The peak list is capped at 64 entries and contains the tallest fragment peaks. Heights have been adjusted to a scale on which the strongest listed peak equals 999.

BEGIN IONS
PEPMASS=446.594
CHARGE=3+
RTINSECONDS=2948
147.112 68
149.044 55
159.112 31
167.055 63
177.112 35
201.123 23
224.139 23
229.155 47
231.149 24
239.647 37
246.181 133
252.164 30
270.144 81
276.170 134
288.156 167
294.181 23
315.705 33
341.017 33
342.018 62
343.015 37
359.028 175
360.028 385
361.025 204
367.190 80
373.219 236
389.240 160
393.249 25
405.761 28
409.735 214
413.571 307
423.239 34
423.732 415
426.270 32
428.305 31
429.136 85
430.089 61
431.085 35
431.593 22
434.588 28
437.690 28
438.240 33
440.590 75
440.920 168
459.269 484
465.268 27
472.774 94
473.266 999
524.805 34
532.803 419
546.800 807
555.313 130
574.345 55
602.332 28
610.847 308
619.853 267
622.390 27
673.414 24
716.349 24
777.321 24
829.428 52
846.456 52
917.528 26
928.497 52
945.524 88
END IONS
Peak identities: b8++ at 473.266, b9++ at 546.800, b7++ at 423.732, b10++ at 610.847, precursor-NH3+++ at 440.920, b4++ at 288.156, FK internal at 276.170, y2 at 246.181, b8 at 945.524, b6++ at 367.190, precursor-H2O+++ at 440.590, b7-NH3 at 829.428, b7 at 846.456, b8-NH3 at 928.497, y2-NH3 at 229.155, b10-NH3++ at 602.332, a8 at 917.528, y3 at 393.249, b6-NH3 at 716.349, SL internal at 201.123
Best hit: RFRDASLVFKV
Probability: 99%
Runners-up: none
Molecular formula: C62H100N18O15
Share of listed intensity explained: 46%
Cleavages seen: 6 of 10
Protein match: ATP-binding cassette sub-family E member 1 (ABCE1, P61221)
Taxon: Homo sapiens
Order taken from the database: R1-D4, A5-S6

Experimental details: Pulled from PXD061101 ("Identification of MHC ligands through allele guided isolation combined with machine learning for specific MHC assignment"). Sample: Homo sapiens. Recorded for this sample: strain: LP-1; material: cell line MHC class I immunopeptides; extract: sequential acetonitrile elution (mix). A protease was not used on the sample before the peptides were measured. The mass spectrometer used was Q Exactive, with HCD as the fragmentation method.